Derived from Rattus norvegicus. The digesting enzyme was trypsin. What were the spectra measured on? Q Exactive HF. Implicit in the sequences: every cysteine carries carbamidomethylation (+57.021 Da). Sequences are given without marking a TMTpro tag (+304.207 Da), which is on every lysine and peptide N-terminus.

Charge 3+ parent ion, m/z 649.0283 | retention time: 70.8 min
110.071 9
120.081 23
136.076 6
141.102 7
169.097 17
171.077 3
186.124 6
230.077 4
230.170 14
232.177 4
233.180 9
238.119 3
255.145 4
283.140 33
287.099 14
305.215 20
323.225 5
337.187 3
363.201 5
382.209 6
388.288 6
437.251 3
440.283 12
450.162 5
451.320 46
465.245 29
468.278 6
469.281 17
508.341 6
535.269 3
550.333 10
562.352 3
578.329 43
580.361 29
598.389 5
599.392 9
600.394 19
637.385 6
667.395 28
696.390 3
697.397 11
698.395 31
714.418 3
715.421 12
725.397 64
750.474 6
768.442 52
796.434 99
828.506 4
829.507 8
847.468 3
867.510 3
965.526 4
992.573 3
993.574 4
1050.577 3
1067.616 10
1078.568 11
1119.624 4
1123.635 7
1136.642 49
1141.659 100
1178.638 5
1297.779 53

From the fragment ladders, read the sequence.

Precursor m/z 649.0283, charge 3+, neutral mass 1944.063 Da.

y-ion ladder, read starting at the C-terminus, from H2O plus a proton (19.018):
y1 451.320: +432.302 = K(+304.21)
y2 580.361: +129.041 = E
y3 667.395: +87.034 = S
y4 768.442: +101.047 = T
y5 867.510: +99.068 = V
From the last y ion up to MH+: 1077.56 = residues not identified by this step

b series | from N-terminus | start H+ (1.007):
b1 465.245: +464.238 = C(+57.02) with the terminal +304.21
b2 578.329: +113.084 = L/I
b3 725.397: +147.068 = F
b4 796.434: +71.037 = A
b 1078.568: +282.134 = residues not identified by this step

Result: CLFA<282.134>VTSEK, incomplete where a mass is shown. L is written for L/I.

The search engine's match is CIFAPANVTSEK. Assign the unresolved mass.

- PAN: calculated 282.133, observed 282.134
The peptide's calculated mass is 1944.064 Da.

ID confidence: 99%
Assigned peaks: 120.081 F immonium | 141.102 AP-CO internal | 169.097 AP internal | 283.140 PAN internal | 305.215 whole tag | 382.209 PANV internal | 437.251 a1 | 451.320 y1 | 465.245 b1 | 550.333 a2 | 562.352 y2-H2O | 578.329 b2 | 580.361 y2 | 667.395 y3 | 697.397 a3 | 725.397 b3 | 768.442 y4 | 796.434 b4 | 867.510 y5 | 1050.577 a7 | 1078.568 b7